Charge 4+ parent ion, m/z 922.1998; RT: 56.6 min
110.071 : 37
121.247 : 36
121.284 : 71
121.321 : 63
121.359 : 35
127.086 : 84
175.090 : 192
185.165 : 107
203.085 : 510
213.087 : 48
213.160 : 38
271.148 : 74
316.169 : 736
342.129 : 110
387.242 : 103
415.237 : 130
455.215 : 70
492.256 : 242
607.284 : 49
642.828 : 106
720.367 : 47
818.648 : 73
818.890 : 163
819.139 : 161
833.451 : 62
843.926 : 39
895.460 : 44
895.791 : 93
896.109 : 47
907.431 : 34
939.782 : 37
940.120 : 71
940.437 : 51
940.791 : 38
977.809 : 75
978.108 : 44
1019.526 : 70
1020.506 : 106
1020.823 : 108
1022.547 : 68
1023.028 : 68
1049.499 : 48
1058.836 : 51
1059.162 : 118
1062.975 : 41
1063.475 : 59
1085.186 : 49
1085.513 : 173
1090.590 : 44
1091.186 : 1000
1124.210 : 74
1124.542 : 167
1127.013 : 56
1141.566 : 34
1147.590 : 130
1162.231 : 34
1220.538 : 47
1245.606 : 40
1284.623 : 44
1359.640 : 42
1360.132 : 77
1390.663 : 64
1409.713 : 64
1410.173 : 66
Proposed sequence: AMLVPDEIVNDMVRGWLSEMDHGAWLLDGYPR
Reliability: 0.90
Other possibilities: none close
Elemental formula: C164H249N43O48S3
Precursor error: +4.7 ppm
Matched intensity: 64%
Bond coverage: 13 of 31
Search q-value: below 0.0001
From protein: Adenylate kinase (adk, B2UQN1)
Organism: Akkermansia muciniphila
Order taken from the database: A1-M2, D6-I8, N10-D21, G23-A24, G29-R32
Fragment assignments:
110.071 : 37 imm H
121.247 : 36 unassigned
121.284 : 71 unassigned
121.321 : 63 unassigned
121.359 : 35 unassigned
127.086 : 84 unassigned
175.090 : 192 a2
185.165 : 107 internal-LV-CO
203.085 : 510 b2
213.087 : 48 internal-PD
213.160 : 38 internal-LV
271.148 : 74 unassigned
316.169 : 736 b3
342.129 : 110 internal-PDE
387.242 : 103 a4
415.237 : 130 b4
455.215 : 70 internal-PDEI
492.256 : 242 y4
607.284 : 49 y5
642.828 : 106 y11^2
720.367 : 47 y6
818.648 : 73 unassigned
818.890 : 163 unassigned
819.139 : 161 unassigned
833.451 : 62 y7
843.926 : 39 unassigned
895.460 : 44 unassigned
895.791 : 93 unassigned
896.109 : 47 unassigned
907.431 : 34 unassigned
939.782 : 37 y24^3
940.120 : 71 y24^3 iso1
940.437 : 51 unassigned
940.791 : 38 unassigned
977.809 : 75 unassigned
978.108 : 44 unassigned
1019.526 : 70 y8
1020.506 : 106 unassigned
1020.823 : 108 unassigned
1022.547 : 68 unassigned
1023.028 : 68 unassigned
1049.499 : 48 unassigned
1058.836 : 51 y27^3
1059.162 : 118 y27^3 iso1
1062.975 : 41 unassigned
1063.475 : 59 unassigned
1085.186 : 49 unassigned
1085.513 : 173 unassigned
1090.590 : 44 unassigned
1091.186 : 1000 y28^3
1124.210 : 74 y29^3
1124.542 : 167 y29^3 iso1
1127.013 : 56 unassigned
1141.566 : 34 unassigned
1147.590 : 130 y10
1162.231 : 34 unassigned
1220.538 : 47 unassigned
1245.606 : 40 unassigned
1284.623 : 44 unassigned
1359.640 : 42 y23^2
1360.132 : 77 y23^2 iso1
1390.663 : 64 unassigned
1409.713 : 64 unassigned
1410.173 : 66 unassigned

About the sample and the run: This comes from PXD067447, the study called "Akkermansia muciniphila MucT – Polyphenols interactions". Origin (species): Akkermansia muciniphila ATCC BAA-835. Experimental condition: strain: MucT (ATCC BAA-835); material: cells; medium: basal medium; treatment: vehicle control; time: 12 h. The proteins underwent trypsin digestion. Which instrument and fragmentation? Orbitrap Exploris 480 and HCD.